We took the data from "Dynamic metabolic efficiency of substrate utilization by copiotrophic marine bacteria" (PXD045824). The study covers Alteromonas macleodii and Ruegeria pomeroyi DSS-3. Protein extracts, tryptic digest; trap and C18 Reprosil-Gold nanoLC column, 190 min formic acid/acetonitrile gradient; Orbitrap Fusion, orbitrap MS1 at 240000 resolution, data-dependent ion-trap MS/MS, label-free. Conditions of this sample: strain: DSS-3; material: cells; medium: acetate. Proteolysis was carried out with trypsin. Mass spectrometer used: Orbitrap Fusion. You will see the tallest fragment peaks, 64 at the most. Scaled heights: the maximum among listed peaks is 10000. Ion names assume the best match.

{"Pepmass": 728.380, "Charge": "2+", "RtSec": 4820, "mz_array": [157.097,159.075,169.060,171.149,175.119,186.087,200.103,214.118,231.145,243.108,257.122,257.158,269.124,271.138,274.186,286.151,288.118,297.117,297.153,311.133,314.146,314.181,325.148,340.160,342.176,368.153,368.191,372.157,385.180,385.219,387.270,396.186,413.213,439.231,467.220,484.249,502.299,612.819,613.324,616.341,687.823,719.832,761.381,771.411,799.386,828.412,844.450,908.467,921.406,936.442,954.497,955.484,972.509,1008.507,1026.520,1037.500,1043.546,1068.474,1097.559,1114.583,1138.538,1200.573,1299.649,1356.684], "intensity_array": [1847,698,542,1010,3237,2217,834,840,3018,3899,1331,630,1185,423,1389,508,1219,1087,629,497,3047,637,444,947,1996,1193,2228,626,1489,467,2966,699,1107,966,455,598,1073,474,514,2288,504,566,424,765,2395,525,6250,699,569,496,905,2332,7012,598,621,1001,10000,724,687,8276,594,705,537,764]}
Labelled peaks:
m/z 175.119: y1 +R
m/z 274.186: y2 +V
m/z 387.270: y3 +I
m/z 502.299: y4 +D
m/z 616.341: y5 +N
m/z 844.450: y7 +DL
m/z 972.509: y8 +Q
m/z 1043.546: y9 +A
m/z 1114.583: y10 +A
m/z 1356.684: y13 +GGQ
m/z 157.097: b2 +VG
m/z 214.118: b3 +G
m/z 342.176: b4 +Q
m/z 413.213: b5 +A
m/z 484.249: b6 +A
m/z 257.158: y2-NH3
m/z 954.497: y8-H2O
m/z 955.484: y8-NH3
m/z 1026.520: y9-NH3
m/z 1097.559: y10-NH3
m/z 612.819: y11-H2O 2+
m/z 325.148: b4-NH3
m/z 396.186: b5-NH3
m/z 467.220: b6-NH3
m/z 314.181: a4
m/z 385.219: a5
m/z 186.087: internal GQ
m/z 200.103: internal QA
m/z 243.108: internal GGQ
m/z 257.122: internal GQA
m/z 271.138: internal QAA
m/z 314.146: internal GGQA
m/z 613.324: y11-H2O 2+ 13C
Proposed sequence: VGGQAAQDLNDIVR, probability 0.99
Chemical formula: C60H102N20O22; Theoretical neutral mass: 1454.7478 Da; Cleavages seen: 12 of 13; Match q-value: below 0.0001; Protein's organism: Ruegeria pomeroyi; Residues the ladder does not order: D8-L9